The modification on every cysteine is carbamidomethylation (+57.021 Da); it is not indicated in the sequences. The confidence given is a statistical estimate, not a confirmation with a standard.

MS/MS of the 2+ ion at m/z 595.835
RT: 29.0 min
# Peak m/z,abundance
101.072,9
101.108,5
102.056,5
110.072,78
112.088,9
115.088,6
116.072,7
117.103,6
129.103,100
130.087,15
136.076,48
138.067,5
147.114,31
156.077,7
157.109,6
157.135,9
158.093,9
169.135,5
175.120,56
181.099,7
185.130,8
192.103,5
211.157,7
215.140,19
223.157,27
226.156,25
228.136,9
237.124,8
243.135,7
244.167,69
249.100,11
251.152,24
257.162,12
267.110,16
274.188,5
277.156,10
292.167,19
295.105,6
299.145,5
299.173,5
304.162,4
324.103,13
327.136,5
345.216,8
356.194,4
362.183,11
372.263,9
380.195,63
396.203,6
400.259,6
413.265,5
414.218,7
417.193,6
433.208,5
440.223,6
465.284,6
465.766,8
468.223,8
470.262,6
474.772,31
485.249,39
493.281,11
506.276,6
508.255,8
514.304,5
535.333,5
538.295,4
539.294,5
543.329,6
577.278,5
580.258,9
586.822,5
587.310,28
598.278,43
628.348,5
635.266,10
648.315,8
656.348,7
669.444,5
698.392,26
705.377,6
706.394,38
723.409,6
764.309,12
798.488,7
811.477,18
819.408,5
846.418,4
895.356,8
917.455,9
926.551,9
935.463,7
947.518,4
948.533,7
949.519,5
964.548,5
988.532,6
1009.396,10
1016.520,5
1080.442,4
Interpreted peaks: 101.108 imm(K); 102.056 imm(E); 110.072 imm(H); 129.103 y1-H2O; 130.087 y1-NH3; 136.076 imm(Y); 147.114 y1; 215.140 a2; 226.156 y2-H2O; 243.135 b2; 244.167 y2; 362.183 b3-H2O; 372.263 y3; 380.195 b3; 414.218 int(HIY); 440.223 int(IYY); 465.284 a4; 474.772 y7^2+; 493.281 b4; 535.333 y4; 539.294 y8^2+; 577.278 int(HIYY); 628.348 a5; 656.348 b5; 698.392 y5; 811.477 y6; 819.408 b6; 948.533 y7
Shortlist:
#1 LEHIYYKPK: 99%
Modifications: none | Formula: C58H87N13O14 | Monoisotopic mass: 1189.6495 Da | Intensity explained: 47% | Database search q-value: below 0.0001 | From protein: Eukaryotic translation initiation factor 3 subunit C (NIP1, Q5AML1) | Protein positions: 438-446 | Neutral mass: 1189.655 Da | Stretches of unproven order: none
Probably mixed in: RVNDYPTAVR/2 at m/z 595.82, with 175.120 y1; 274.188 y2; 485.249 b4; 543.329 y5; 648.315 b5; 706.394 y6; 846.418 b7; 917.455 b8; 935.463 y8; 1016.520 b9

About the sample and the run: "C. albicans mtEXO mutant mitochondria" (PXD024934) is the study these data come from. The sample originates from Candida albicans. The sample: material: isolated mitochondria; extract: FASP trypsin digest. Proteins were proteolysed with trypsin. Fragmentation was carried out by HCD, with LTQ Orbitrap Elite as the instrument.